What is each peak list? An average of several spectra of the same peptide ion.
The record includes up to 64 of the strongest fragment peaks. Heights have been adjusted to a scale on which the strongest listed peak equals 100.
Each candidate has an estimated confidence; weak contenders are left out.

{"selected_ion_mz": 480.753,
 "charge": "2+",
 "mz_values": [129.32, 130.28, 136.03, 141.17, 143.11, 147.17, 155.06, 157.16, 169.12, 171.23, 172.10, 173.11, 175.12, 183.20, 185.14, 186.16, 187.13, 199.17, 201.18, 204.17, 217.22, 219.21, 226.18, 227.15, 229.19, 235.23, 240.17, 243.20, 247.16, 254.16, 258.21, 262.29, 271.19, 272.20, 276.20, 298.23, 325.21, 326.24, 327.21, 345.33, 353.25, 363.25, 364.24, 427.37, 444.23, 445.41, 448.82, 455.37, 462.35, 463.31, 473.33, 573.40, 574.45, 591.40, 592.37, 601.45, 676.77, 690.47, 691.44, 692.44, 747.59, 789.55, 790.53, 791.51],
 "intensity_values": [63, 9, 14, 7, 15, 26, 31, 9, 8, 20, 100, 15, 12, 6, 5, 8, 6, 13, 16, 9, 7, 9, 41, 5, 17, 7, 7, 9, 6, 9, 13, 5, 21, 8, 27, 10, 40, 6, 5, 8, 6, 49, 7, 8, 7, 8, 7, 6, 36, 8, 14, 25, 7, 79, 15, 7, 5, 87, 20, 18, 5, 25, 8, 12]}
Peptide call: GNVVEVSEK
Match confidence: 0.99
PTMs: none | Theoretical neutral mass: 959.4924 Da | Intensity explained: 53% | Bond coverage: 7 of 8
Ion assignments: y1 = 147.17 | b2-17 = 155.06 | b2 = 172.10 | a3 = 243.20 | b3-17 = 254.16 | y2-18 = 258.21 | b3 = 271.19 | y2 = 276.20 | y3-18 = 345.33 | b4-17 = 353.25 | y3 = 363.25 | y3 isotope = 364.24 | y4-18 = 444.23 | y4 = 462.35 | y4 isotope = 463.31 | y5 = 591.40 | y5 isotope = 592.37 | y6 = 690.47 | y6 isotope = 691.44 | y7 = 789.55 | y7 isotope = 790.53

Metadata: Species: Zea mays. Dissociation method: HCD. Fragments were measured at unit resolution, so match them within 0.5 m/z.